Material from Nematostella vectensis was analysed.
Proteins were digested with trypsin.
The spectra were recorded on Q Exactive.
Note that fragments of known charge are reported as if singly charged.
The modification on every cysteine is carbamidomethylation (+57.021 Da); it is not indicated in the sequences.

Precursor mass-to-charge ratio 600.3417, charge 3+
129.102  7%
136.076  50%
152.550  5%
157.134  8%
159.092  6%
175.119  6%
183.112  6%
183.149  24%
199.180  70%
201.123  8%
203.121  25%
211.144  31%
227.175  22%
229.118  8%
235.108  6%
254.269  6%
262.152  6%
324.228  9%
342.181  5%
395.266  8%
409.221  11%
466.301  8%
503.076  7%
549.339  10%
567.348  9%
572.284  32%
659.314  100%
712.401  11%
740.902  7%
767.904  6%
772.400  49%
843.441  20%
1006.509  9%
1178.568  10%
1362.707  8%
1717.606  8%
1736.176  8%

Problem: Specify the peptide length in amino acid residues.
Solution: 16 amino acid residues.

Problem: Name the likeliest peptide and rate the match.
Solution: LIPLLAATYALSYFSR, confident, 99%

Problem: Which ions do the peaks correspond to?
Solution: 659.314 = y5 | 199.180 = a2 | 136.076 = imm(Y) | 772.400 = y6 | 572.284 = y4 | 211.144 = int. IP | 183.149 = int. IP-CO | 227.175 = b2 | 843.441 = y7 | 409.221 = y3 | 1178.568 = y10 | 324.228 = b3 | 1006.509 = y8 | 567.348 = int. PLLAAT | 201.123 = int. LS | 466.301 = int. PLLAA | 395.266 = int. PLLA | 1362.707 = y12 | 183.112 = int. LS-H2O | 175.119 = y1 | 235.108 = int. YA | 262.152 = y2

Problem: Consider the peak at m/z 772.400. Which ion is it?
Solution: Peak at m/z 772.400, assigned y6: the last 6 residues (LSYFSR), charge 1+.